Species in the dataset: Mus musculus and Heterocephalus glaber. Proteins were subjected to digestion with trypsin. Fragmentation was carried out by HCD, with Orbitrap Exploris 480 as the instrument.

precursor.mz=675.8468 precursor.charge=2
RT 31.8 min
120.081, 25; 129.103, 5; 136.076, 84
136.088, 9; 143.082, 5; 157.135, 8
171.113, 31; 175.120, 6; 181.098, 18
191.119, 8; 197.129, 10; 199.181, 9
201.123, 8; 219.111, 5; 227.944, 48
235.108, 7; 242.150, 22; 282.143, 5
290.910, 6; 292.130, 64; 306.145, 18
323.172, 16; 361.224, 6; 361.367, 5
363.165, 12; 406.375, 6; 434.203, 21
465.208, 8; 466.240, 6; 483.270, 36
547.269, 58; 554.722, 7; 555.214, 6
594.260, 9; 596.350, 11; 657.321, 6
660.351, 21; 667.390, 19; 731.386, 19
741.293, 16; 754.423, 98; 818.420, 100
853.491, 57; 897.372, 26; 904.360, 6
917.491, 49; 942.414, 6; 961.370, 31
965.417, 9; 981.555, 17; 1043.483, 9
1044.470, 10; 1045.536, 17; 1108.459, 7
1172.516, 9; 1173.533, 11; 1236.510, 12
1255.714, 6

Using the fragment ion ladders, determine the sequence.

With a charge of 2+, the precursor at m/z 675.8468 amounts to 1349.679 Da as a neutral molecule.

y ladder from the C-terminus, baseline water + proton = 19.018:
y1 175.120: +156.102 = R
y(n) 547.269: +372.149 = a mass that would fit W + W
y(n) 660.351: +113.082 = L/I
y(n) 731.386: +71.035 = A
y(n) 818.420: +87.034 = S
y(n) 917.491: +99.071 = V
y(n) 1045.536: +128.045 = Q
The whole peptide (MH+) lies 305.15 above the last y ion, matching an unresolved gap

b ladder from the N-terminus, baseline proton = 1.007:
b2 143.082: +142.075 = a mass that would fit A + A
b3 306.145: +163.063 = Y
b4 434.203: +128.058 = Q

The steps fix [142.075 Da]YQVSAL[372.149 Da]R, where a mass stands for residues that they leave open. Each L may be isoleucine.

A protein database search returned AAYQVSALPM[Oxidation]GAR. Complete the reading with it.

142.075: AA, 142.074 by calculation
372.149: PM[Oxidation]GA, 372.147 by calculation
Calculated mass 1349.676 Da; observed 1349.679 Da.

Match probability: 0.99
Peak annotations: 818.420 (y8), 754.423 (y8-CH4SO), 136.076 (imm(Y)), 547.269 (y5), 853.491 (y9-CH4SO), 917.491 (y9), 483.270 (y5-CH4SO), 660.351 (y6), 434.203 (b4), 731.386 (y7), 667.390 (y7-CH4SO), 306.145 (b3), 981.555 (y10-CH4SO), 1045.536 (y10), 363.165 (internal AYQ), 596.350 (y6-CH4SO), 175.120 (y1), 143.082 (b2)
Apparently also in the isolation window: IGAFGYM[Oxidation]EC[Carbamidomethyl]SAK, 2+, precursor 675.30. Ions: 171.113 (b2), 242.150 (b3), 594.260 (y5), 741.293 (y6), 904.360 (y7), 1236.510 (y11)